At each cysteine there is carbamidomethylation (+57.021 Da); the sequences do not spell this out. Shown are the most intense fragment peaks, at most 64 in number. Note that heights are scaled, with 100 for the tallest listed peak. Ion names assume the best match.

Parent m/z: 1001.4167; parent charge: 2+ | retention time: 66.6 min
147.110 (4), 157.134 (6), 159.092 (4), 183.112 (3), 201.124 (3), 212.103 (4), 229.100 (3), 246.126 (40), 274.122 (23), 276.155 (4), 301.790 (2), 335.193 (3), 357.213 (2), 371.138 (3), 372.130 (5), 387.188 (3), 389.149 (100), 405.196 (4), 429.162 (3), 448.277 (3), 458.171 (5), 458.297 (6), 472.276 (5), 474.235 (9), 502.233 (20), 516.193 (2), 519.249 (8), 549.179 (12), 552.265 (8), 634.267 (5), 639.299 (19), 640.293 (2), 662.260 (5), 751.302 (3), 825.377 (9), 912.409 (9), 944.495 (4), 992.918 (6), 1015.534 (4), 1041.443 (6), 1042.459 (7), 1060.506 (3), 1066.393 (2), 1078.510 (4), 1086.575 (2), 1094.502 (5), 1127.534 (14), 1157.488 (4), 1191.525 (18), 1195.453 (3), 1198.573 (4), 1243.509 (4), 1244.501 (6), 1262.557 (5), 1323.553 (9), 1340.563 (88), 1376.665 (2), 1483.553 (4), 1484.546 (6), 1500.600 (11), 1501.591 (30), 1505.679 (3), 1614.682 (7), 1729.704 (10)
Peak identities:
- y1 +K, 147.110
- y2 +E, 276.155
- y3 +E, 405.196
- y4 +F, 552.265
- y5 +S, 639.299
- y6 +W, 825.377
- y7 +S, 912.409
- y8 +E, 1041.443
- y10 +SD, 1243.509
- y11 +P, 1340.563
- y12 +C, 1500.600
- b2 +CL, 274.122
- b3 +D, 389.149
- b4 +L, 502.233
- b5 +C, 662.260
- y3-H2O, 387.188
- y12-NH3, 1483.553
- b3-H2O, 371.138
- a2, 246.126
- a4, 474.235
- a5, 634.267
- int. PSDE, 429.162
- int. PSDES, 516.193
- imm W, 159.092
- y12-NH3+i, 1484.546
Match: CLDLCPSDESWSFEEK [99%]
Elemental formula: C85H124N20O32S2 | Mass error: +2.8 ppm | Share of listed intensity explained: 63% | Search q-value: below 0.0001 | Taxon: Sordaria macrospora | Precursor neutral mass: 2000.819 Da

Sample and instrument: The sample was sourced from Sordaria macrospora. The protein sample was treated with trypsin for digestion.